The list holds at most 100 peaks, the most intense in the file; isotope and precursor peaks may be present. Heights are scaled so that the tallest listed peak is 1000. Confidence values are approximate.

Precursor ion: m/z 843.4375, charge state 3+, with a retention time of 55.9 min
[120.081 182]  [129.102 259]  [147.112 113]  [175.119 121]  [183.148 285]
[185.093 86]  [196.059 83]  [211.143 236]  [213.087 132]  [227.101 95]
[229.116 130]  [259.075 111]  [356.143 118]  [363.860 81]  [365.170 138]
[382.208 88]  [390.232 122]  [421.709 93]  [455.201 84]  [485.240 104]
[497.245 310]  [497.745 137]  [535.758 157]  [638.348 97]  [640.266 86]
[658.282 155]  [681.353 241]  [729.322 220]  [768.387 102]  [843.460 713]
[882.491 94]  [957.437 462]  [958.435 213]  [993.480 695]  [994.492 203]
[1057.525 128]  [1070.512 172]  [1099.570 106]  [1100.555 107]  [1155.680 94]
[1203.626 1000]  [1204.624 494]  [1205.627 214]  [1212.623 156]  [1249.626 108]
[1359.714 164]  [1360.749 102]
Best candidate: EM[Oxidation]PVGGAALDLVGVPLPEETFTAAK (0.90)
Modified residues: oxidation on M2 | Precursor mass error: +1.1 ppm | Intensity explained: 69% | Cleavages seen: 10 of 24 | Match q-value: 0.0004 | Measured neutral mass: 2527.291 Da
What each peak is: y11+ at 1203.626 | y9+ at 993.480 | y11+ iso1 at 1204.624 | b10+ at 957.437 | y9++ at 497.245 | internal PL-CO at 183.148 | y1-H2O+ at 129.102 | internal PL at 211.143 | b8+ at 729.322 | y11+ iso2 at 1205.627 | b10+ iso1 at 958.435 | y9+ iso1 at 994.492 | F immonium at 120.081 | b11+ at 1070.512 | y13+ at 1359.714 | b7+ at 658.282 | y9++ iso1 at 497.745 | b2-CH4SO+ at 213.087 | internal LD at 229.116 | y4+ at 390.232 | internal PEE at 356.143 | y1+ at 147.112 | b2-H2O+ at 259.075 | y6+ at 638.348 | internal PE at 227.101 | internal PVGGA at 382.208 | b7-H2O+ at 640.266

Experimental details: Species sampled: Arabidopsis thaliana. Proteolysis was carried out with trypsin. Fragmentation by HCD; spectra measured on Orbitrap Exploris 480.